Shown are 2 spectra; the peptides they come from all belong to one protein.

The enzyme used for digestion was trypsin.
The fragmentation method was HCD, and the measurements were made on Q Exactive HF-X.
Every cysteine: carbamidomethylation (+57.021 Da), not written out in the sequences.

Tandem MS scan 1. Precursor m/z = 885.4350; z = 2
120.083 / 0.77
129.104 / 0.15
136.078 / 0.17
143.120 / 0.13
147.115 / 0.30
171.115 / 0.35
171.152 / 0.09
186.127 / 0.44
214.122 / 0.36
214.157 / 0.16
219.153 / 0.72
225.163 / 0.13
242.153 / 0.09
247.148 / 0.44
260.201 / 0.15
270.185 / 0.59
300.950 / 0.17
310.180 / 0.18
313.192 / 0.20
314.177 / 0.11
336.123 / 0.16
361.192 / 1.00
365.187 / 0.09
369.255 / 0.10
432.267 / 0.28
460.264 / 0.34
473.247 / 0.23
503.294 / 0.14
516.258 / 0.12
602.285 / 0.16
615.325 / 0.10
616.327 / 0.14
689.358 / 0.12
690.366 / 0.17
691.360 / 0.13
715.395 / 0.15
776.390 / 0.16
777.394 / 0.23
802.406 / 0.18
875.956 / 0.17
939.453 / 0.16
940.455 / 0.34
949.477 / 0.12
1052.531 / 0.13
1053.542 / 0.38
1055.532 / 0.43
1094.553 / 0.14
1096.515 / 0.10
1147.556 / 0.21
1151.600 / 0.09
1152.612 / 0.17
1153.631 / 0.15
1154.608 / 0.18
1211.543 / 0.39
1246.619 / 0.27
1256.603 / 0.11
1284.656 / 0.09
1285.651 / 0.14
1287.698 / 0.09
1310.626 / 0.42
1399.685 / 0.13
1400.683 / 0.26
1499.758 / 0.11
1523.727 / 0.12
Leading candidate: FVNVVDM(ox)FSLEYYK
Match confidence: 90%
Explained peaks:
- y1, 147.115
- y2, 310.180
- y3, 473.247
- y4, 602.285
- y6, 802.406
- y7, 949.477
- y8, 1096.515
- y9, 1211.543
- y10, 1310.626
- y12, 1523.727
- b2, 247.148
- b3, 361.192
- b4, 460.264
- y1-H2O, 129.104
- y10-CH4SO, 1246.619
- a2, 219.153
- a4, 432.267
- internal VNV, 313.192
- internal VVD, 314.177
- imm F, 120.083
- imm Y, 136.078

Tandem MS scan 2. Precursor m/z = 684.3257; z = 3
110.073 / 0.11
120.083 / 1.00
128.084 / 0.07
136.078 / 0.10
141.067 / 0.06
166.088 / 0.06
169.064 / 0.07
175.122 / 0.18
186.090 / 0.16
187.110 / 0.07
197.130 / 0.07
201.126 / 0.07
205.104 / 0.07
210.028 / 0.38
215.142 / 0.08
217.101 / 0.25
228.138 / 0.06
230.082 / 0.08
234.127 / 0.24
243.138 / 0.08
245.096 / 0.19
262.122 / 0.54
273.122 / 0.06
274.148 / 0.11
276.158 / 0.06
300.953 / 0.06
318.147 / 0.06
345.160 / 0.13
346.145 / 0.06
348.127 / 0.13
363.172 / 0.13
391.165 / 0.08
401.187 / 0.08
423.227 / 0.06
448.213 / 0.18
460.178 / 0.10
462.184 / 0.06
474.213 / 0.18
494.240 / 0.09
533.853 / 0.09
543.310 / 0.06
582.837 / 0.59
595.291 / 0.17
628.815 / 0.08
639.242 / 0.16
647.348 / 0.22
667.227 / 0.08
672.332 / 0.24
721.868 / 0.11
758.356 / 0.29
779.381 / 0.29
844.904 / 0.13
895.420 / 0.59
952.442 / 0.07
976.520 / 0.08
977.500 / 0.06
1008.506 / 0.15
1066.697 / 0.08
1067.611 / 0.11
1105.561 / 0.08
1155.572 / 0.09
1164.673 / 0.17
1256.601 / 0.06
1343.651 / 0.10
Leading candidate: FNTMDVSTFIHYTGFDR
Match confidence: 99%
Explained peaks:
- y1, 175.122
- y4, 494.240
- y5, 595.291
- y6, 758.356
- y7, 895.420
- y7++, 448.213
- y8, 1008.506
- y9, 1155.572
- y10++, 628.815
- y11, 1343.651
- y11++, 672.332
- y12++, 721.868
- y13++, 779.381
- y14++, 844.904
- y16++, 952.442
- b2, 262.122
- b3, 363.172
- y2-NH3, 273.122
- b2-NH3, 245.096
- b3-H2O, 345.160
- b3-NH3, 346.145
- a2, 234.127
- internal VS, 187.110
- internal TMD, 348.127
- imm H, 110.073
- imm F, 120.083
- imm Y, 136.078

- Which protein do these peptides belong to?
  Glycosyl transferase family 1 domain-containing protein (CNY62_04685, A0A1D2LXV5, Brochothrix thermosphacta).

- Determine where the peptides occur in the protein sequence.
  FVNVVDMFSLEYYK (88-101), FNTMDVSTFIHYTGFDR (506-522).

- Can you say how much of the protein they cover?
  3% coverage, from 31 of 891 residues.